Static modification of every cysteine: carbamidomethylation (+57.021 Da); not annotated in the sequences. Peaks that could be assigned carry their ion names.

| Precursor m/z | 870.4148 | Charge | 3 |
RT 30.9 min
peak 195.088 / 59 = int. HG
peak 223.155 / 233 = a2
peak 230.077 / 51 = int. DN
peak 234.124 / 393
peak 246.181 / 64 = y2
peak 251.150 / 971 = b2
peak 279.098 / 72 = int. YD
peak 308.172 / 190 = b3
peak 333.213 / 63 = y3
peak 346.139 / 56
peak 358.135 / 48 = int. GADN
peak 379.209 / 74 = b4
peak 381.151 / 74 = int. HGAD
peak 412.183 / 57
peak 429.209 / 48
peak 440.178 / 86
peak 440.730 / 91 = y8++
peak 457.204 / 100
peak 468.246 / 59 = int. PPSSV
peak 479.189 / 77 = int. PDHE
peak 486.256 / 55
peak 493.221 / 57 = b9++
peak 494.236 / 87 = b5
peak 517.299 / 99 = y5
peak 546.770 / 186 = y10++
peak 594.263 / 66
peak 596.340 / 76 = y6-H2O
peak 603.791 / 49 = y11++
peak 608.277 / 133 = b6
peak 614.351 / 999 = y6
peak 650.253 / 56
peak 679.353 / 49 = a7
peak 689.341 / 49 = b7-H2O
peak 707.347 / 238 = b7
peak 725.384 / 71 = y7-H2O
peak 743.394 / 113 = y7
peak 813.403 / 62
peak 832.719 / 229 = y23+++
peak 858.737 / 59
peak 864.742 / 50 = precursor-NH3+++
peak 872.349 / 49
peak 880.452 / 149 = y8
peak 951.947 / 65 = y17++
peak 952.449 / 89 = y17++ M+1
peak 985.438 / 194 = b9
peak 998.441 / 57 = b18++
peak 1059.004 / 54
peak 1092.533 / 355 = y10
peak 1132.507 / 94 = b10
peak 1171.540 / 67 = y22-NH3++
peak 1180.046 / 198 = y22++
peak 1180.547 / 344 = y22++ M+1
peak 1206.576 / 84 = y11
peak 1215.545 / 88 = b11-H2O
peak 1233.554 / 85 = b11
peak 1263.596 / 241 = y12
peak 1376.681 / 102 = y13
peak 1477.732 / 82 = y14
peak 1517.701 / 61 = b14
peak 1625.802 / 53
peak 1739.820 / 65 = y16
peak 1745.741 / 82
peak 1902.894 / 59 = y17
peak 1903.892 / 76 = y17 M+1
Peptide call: IHGADNVYDFTLGNPDHEPPSSVK
Reliability: 99%
Next best: -
Modified residues: none
Elemental formula: C115H169N31O39
Matched intensity: 85%
Source protein: Aminotransferase (Cthe_0580, A3DCY7)
Protein's organism: Acetivibrio thermocellus
Precursor neutral mass: 2608.223 Da
Order not fixed by the main ion series: P15-D16, P20-S21, V23-K24

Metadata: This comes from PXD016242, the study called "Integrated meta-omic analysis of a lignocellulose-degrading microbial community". Conditions of this sample: organism: SEM1b microbial consortium (Ruminiclostridium thermocellum, Coprothermobacter proteolyticus, Methanothermobacter thermautotrophicus and others); material: cells from culture; medium: spruce cellulose medium; time: 23 h. Protein cleavage by trypsin. Instrument and fragmentation method: Q Exactive, HCD.